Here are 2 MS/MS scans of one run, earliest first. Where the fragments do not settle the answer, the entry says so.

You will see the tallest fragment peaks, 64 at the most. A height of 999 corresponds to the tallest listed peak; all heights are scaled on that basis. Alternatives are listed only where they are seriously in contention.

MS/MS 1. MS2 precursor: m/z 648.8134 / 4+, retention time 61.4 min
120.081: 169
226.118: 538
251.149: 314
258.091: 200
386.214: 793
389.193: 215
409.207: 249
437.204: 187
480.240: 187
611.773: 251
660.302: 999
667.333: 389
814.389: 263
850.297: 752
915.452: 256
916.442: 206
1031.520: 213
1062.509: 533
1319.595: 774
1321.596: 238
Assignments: 386.214 [y_3+ +PNR] | 667.333 [y_5+ +SH(+57.02)] | 814.389 [y_6+ +F] | 915.452 [y_7+ +T] | 1062.509 [y_8+ +F] | 611.773 [y_9++ +C(+57.02)] | 1319.595 [y_10+ +P] | 660.302 [y_10++] | 251.149 [b_2+ +LH] | 389.193 [b_6++] | 480.240 [b_8-H2O++] | 1031.520 [b_9-NH3+] | 226.118 [int PQ] | 258.091 [int PC(+57.02)] | 120.081 [imm F]
Candidate: LHNFHQLSAPQPC(+57.02)FTFSH(+57.02)PNR 40%
Neutral mass: 2591.224 Da

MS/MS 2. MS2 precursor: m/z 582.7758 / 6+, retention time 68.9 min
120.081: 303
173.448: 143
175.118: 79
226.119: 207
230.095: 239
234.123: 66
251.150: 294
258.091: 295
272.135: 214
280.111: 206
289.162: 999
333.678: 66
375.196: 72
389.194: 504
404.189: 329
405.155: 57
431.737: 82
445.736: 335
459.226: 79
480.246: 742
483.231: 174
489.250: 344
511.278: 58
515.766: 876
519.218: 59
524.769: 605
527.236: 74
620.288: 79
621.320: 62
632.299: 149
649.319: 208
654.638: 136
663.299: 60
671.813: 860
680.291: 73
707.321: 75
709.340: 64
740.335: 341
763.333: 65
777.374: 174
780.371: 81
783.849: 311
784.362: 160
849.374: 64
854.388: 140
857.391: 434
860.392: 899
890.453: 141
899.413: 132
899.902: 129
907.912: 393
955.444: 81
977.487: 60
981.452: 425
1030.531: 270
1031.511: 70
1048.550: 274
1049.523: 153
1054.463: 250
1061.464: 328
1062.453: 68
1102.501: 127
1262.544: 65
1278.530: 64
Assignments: 175.118 [y_1+ +R] | 289.162 [y_2+ +N] | 404.189 [y_3+ +N(+0.98)] | 519.218 [y_4+ +D] | 632.299 [y_5+ +I] | 763.333 [y_6+ +M] | 860.392 [y_7+ +P] | 671.813 [y_11++] | 740.335 [y_12++ +H] | 783.849 [y_13++ +S] | 857.391 [y_14++ +F] | 907.912 [y_15++ +T] | 981.452 [y_16++ +F] | 654.638 [y_16+++] | 1061.464 [y_17++ +C(+57.02)] | 251.150 [b_2+ +LH] | 649.319 [b_5+ +NFH] | 777.374 [b_6+ +Q] | 389.194 [b_6++] | 890.453 [b_7+ +L] | 445.736 [b_7++] | 977.487 [b_8+ +S] | 489.250 [b_8++] | 1048.550 [b_9+ +A] | 524.769 [b_9++] | 272.135 [y_2-NH3+] | 663.299 [y_11-NH3++] | 899.413 [y_15-NH3++] | 480.246 [b_8-H2O++] | 1030.531 [b_9-H2O+] | 1031.511 [b_9-NH3+] | 515.766 [b_9-H2O++] | 621.320 [a_5+] | 226.119 [int PQ] | 230.095 [int PC(+57.02)-CO] | 258.091 [int PC(+57.02)] | 405.155 [int PC(+57.02)F] | 483.231 [int PNRD] | 527.236 [int NFHQ] | 120.081 [imm F]
Candidate: LHNFHQLSAPQPC(+57.02)FTFSHPNRDPMIDN(+0.98)NR 98%
Neutral mass: 3490.611 Da
Order taken from the database: L1-H2, N3-H5, P10-P12, P19-D22

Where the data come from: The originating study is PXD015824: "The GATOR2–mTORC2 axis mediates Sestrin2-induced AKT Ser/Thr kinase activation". The sample analysed here came from Homo sapiens. The study asks how Sestrin2 activates AKT in liver cells and whether it acts through GATOR2 and mTORC2. HepG2 cells were transduced with adenovirus expressing GFP (control) or Flag-Sestrin2, and Flag immunoprecipitates were analysed by LC-MS/MS to identify Sestrin2 interaction partners. Experimental condition: strain: HepG2; material: cell lysate; extract: anti-Flag pull-down; time: 24 h after adenovirus. Protease used: trypsin. Instrument and fragmentation method: Orbitrap Fusion, HCD.